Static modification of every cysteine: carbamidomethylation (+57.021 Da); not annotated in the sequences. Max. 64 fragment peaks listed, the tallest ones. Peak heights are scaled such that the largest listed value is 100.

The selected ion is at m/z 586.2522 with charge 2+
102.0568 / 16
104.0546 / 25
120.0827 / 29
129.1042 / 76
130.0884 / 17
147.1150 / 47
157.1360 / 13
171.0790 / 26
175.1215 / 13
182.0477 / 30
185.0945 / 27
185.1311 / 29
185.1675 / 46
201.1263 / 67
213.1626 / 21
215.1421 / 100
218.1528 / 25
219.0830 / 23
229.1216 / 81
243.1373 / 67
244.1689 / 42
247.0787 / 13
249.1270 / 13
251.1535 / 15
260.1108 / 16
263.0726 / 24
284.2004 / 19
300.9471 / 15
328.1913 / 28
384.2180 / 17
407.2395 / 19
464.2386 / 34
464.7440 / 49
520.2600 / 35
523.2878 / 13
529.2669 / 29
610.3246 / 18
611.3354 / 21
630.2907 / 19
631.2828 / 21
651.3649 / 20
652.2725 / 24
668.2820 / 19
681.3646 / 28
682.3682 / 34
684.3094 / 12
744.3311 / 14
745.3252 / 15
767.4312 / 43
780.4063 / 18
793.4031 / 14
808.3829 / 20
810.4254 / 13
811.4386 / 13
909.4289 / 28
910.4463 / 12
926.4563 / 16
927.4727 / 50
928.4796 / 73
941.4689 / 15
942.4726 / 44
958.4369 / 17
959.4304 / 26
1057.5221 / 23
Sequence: DM(ox)TGVGMMDAK, probability 65%; else DMTGVGM(ox)MDAK, probability 15%; else DMTGVGMM(ox)DAK, probability 15%
Same sequence; the site is what is uncertain.
Neutral mass: 1170.490 Da
Identified fragments for the leading candidate: 147.1150 -> y1, 218.1528 -> y2, 808.3829 -> y8, 909.4289 -> y9, 263.0726 -> b2, 129.1042 -> y1-H2O, 130.0884 -> y1-NH3, 201.1263 -> y2-NH3, 104.0546 -> immonium M

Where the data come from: Experimental condition: material: bacterial cells; medium: meat simulation medium; time: exponential growth phase. Proteins were proteolysed with trypsin. Spectra from Q Exactive HF-X, fragmentation method HCD.